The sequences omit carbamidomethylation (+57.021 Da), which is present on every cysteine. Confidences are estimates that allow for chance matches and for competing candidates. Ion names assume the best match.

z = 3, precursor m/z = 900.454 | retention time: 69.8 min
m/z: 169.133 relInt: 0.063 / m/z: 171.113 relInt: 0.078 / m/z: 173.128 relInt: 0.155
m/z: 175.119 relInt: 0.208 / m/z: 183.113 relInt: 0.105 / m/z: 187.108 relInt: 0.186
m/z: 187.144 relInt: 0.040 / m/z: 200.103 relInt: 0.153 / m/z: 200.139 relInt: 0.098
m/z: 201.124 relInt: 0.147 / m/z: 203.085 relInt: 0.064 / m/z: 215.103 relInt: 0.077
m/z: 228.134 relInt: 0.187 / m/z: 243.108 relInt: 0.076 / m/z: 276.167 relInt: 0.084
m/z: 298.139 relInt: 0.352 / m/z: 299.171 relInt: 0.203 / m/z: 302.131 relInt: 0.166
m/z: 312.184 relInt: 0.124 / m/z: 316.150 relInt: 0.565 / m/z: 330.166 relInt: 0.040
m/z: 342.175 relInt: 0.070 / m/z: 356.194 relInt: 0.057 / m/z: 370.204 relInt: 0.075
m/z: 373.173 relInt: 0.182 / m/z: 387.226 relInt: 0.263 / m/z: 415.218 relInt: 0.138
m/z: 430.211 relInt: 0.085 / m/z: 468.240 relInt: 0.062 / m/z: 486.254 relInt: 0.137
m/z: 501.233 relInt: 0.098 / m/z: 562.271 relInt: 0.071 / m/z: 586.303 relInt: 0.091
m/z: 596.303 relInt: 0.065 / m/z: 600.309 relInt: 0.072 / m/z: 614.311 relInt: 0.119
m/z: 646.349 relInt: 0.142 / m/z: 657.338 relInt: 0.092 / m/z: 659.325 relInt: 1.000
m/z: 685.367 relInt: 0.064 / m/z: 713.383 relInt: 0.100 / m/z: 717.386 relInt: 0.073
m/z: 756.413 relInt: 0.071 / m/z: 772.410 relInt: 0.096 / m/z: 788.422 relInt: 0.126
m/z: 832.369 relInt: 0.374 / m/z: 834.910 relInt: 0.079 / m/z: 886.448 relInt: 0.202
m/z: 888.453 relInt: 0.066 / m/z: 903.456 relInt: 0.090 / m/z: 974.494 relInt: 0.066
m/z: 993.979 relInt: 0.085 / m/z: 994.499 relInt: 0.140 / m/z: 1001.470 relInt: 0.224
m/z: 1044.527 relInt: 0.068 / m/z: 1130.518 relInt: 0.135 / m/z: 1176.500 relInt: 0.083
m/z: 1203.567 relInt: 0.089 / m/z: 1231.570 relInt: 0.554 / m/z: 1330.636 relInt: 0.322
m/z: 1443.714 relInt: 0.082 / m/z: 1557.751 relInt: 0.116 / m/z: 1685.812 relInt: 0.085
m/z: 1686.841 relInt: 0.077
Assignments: 175.119 (y1 +R); 312.184 (y2 +H); 562.271 (y4 +SY); 659.325 (y5 +P); 330.166 (y5(2+)); 772.410 (y6 +L); 886.448 (y7 +N); 1001.470 (y8 +D); 501.233 (y8(2+)); 1130.518 (y9 +E); 1231.570 (y10 +T); 1330.636 (y11 +V); 1443.714 (y12 +L); 1557.751 (y13 +N); 1685.812 (y14 +Q); 993.979 (y17(2+) +AMV); 201.124 (b2 +LS); 316.150 (b3 +D); 415.218 (b4 +V); 486.254 (b5 +A); 614.311 (b6 +Q); 713.383 (b7 +V); 834.910 (y14-NH3(2+)); 183.113 (b2-H2O); 298.139 (b3-H2O); 468.240 (b5-H2O); 596.303 (b6-H2O); 173.128 (a2); 387.226 (a4); 171.113 (int. VA); 187.108 (int. DV-CO); 200.103 (int. AQ); 200.139 (int. QV-CO); 203.085 (int. AM); 215.103 (int. DV); 228.134 (int. QV); 243.108 (int. QN); 299.171 (int. VAQ); 302.131 (int. SDV); 342.175 (int. VQN); 356.194 (int. QNL); 370.204 (int. AQVA); 373.173 (int. SDVA); 430.211 (int. QVAM); 1686.841 (y14+i)
Best hit: LSDVAQVAMVQNLVTEDNLPSYHR
Match probability: 99%
Formula: C116H187N33O39S; Explained intensity: 80%; Protein match: Putative acyl-[acyl-carrier-protein] desaturase DesA1 (desA1, P9WNZ7); Residues: 61-84; Protein's organism: Mycobacterium tuberculosis; Stretches of unproven order: L1-S2, A8-V10, S21-Y22

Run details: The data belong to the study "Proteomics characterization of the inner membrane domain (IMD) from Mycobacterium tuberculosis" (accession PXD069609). The sample analysed here came from Mycobacterium tuberculosis TBR27. The sample: material: inner membrane domain fraction; medium: Middlebrook 7H9 with OADC. enzyme=trypsin. Run on Q Exactive.